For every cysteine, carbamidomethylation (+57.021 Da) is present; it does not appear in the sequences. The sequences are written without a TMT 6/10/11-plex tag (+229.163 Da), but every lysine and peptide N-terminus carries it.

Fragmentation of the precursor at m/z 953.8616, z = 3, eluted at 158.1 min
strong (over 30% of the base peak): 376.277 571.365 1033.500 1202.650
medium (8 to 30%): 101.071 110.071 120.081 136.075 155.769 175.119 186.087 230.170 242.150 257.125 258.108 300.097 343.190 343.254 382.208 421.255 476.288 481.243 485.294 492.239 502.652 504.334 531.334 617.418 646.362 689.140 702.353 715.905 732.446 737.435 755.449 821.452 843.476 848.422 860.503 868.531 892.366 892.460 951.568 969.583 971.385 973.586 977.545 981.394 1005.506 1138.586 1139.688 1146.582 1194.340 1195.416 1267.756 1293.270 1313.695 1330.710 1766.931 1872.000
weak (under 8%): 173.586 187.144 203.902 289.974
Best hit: LLDPSITLGQYVQPQGVSVVDFVR, very strong
PTMs: only the fixed ones
Molecular formula: C128[13C]4H212N31[15N]O38
Share of listed intensity explained: 47%
Bonds covered: 13 of 23
Source protein: Elongation factor Ts, mitochondrial (TSFM, A0ABI7X906)
Protein positions: 329-352
Species: Felis catus
Neutral mass: 2858.563 Da
Cleavage: one end was not made by the enzyme
Fragment assignments: 101.071 -> imm(Q) | 120.081 -> imm(F) | 136.075 -> imm(Y) | 175.119 -> y1 | 186.087 -> int(GQ) | 230.170 -> cleaved tag | 343.254 -> b1 | 382.208 -> int(PQGV) | 421.255 -> y3 | 571.365 -> b3 | 737.435 -> b5-H2O | 755.449 -> b5 | 821.452 -> y7 | 868.531 -> b6 | 951.568 -> b7-H2O | 969.583 -> b7 | 977.545 -> y9 | 1139.688 -> b9 | 1202.650 -> y11 | 1267.756 -> b10 | 1313.695 -> y12-NH3 | 1330.710 -> y12

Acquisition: The sample originates from Felis catus. Recorded for this sample: material: kidney medulla. The protein sample was treated with trypsin for digestion. Acquired on Orbitrap Fusion Lumos.